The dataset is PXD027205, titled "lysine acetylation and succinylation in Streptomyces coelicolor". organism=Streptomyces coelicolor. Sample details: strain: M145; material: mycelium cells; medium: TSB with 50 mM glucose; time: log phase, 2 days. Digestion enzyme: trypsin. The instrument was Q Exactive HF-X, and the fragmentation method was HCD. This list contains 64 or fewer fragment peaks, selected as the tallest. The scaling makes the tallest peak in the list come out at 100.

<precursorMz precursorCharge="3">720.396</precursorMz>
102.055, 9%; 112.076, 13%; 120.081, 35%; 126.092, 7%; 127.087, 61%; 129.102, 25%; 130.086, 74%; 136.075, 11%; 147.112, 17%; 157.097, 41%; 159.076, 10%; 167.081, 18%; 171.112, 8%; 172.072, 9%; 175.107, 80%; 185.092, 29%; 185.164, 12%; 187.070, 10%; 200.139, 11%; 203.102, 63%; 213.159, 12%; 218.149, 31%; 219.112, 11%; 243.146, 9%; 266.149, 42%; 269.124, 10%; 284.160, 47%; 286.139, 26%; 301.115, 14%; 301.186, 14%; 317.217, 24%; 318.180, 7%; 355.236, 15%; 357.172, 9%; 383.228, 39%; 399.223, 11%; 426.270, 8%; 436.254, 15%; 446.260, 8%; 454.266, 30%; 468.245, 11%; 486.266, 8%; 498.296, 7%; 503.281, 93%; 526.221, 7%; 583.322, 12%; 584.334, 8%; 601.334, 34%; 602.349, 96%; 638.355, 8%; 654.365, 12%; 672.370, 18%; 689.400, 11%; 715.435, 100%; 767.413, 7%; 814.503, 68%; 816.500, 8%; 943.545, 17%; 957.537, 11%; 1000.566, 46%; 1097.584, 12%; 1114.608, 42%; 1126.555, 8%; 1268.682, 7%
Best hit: TTPSVVAFAK[Carbamyl]NGEVLVGEVAK
P(correct): 90%
Mods: carbamylation on K10 | Elemental formula: C96H159N25O31 | Calculated mass: 2158.1634 Da | Explained intensity: 82% | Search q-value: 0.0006 | Species: Streptomyces coelicolor | Neutral mass: 2158.166 Da
Fragment matches: y7 at 715.435, y6 at 602.349, y5 at 503.281, a2 at 175.107, y1-NH3 at 130.086, y8 at 814.503, b2 at 203.102, int PSV at 284.160, y10 at 1000.566, int PSV-H2O at 266.149, y11 at 1114.608, int VG at 157.097, int PSVV at 383.228, imm F at 120.081, int PSVVAF at 601.334, y2 at 218.149, int PSVVA at 454.266, b2-H2O at 185.092, int TPS at 286.139, y1-H2O at 129.102, y3 at 317.217, y1 at 147.112, y9 at 943.545, int NGE at 301.115, int VL-CO at 185.164, y11-NH3 at 1097.584, int VL at 213.159, b5-H2O at 468.245, int GEVL at 399.223, int AF at 219.112, y2-H2O at 200.139, int GE-CO at 159.076, int GE at 187.070, int NG at 172.072, int AK[Carbamyl] at 243.146, imm E at 102.055, y4 at 446.260, b7-H2O at 638.355, int VA at 171.112, y6-H2O at 584.334, y12-NH3 at 1268.682, int VAF at 318.180